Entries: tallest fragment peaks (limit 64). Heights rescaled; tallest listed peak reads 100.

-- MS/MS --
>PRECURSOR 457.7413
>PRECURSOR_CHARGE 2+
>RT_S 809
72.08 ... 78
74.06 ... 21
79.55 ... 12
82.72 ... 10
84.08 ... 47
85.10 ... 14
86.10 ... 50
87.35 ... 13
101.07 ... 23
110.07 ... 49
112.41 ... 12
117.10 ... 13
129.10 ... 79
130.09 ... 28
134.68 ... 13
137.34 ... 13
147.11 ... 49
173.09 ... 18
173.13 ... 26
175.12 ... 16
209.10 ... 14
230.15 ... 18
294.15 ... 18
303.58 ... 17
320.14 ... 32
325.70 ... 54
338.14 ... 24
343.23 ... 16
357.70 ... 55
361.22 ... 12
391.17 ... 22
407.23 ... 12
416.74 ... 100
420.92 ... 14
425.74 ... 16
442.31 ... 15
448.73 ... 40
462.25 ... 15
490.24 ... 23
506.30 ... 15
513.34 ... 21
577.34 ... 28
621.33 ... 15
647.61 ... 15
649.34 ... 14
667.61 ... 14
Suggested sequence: EAHAVLM(ox)K (confidence 99%)
Elemental formula: C39H67N11O12S
Monoisotopic mass: 913.4691 Da
Error: -1.2 ppm
Intensity explained: 67%
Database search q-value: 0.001
Neutral mass: 913.468 Da
Matched peaks:
ion	m/z
immonium V	72.08
immonium K-NH3	84.08
immonium L/I	86.10
immonium H	110.07
y1-H2O	129.10
y1-NH3	130.09
y1	147.11
a2	173.09
int(AH)	209.10
y2-CH4SO	230.15
y2	294.15
b3-H2O	320.14
y6-CH4SO²⁺	325.70
b3	338.14
y3-CH4SO	343.23
y6²⁺	357.70
b4-H2O	391.17
y3	407.23
prec-CH4SO²⁺	425.74
prec-H2O²⁺	448.73
b5-H2O	490.24
y4	506.30
y5-CH4SO	513.34
y5	577.34
b6	621.33

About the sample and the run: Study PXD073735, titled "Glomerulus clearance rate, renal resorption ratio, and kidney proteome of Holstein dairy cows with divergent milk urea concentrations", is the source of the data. The sample derives from Bos taurus. Sample conditions: strain: German Holstein; material: kidney cortex and medulla; medium: total mixed ration, 15% crude protein. Enzyme: trypsin. The instrument was Q Exactive HF.